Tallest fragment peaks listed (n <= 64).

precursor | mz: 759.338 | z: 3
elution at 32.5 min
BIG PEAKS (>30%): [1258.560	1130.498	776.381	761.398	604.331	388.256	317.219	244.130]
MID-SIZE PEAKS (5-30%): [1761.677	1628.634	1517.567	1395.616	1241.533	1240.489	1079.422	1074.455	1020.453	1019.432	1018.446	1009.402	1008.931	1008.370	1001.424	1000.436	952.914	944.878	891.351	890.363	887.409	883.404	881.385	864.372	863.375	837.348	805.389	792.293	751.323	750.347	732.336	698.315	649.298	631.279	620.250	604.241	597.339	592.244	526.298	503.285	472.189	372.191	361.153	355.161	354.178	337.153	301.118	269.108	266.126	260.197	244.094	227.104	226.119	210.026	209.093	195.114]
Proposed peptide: KDQGGYTMHQD[Dehydrated]QEGDTDAGLK, low / KDQGGYTMHQDQE[Dehydrated]GDTDAGLK, very low
The fragments leave the site open.
Species: Homo sapiens
Labelled peaks, assuming the first: y2 at 260.20; y3 at 317.22; y4 at 388.26; y5 at 503.29; y6 at 604.33; y8 at 776.38; y11 at 1130.50; y12 at 1258.56; y13 at 1395.62; y13++ at 698.32; y18++ at 952.91; y20++ at 1074.46; b2 at 244.13; b3 at 372.19; b6 at 649.30; b7 at 750.35; b8 at 881.39; b9 at 1018.45; b17++ at 944.88; y9-H2O at 887.41; y12-NH3 at 1241.53; b2-H2O at 226.12; b2-NH3 at 227.10; b3-H2O at 354.18; b3-NH3 at 355.16; b6-H2O at 631.28; b7-H2O at 732.34; b8-H2O at 863.38; b9-H2O at 1000.44; b9-NH3 at 1001.42; int. DQ at 244.09; int. HQ at 266.13; int. MH at 269.11; int. DQG at 301.12

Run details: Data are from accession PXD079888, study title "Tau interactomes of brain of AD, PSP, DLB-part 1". The sample was prepared from Homo sapiens. Recorded for this sample: material: postmortem brain; clinical group: dementia with Lewy bodies; treatment: pull-down with T18 anti-misfolded tau antibody. Protease for the digest: trypsin. Run on Q Exactive, fragmented with HCD.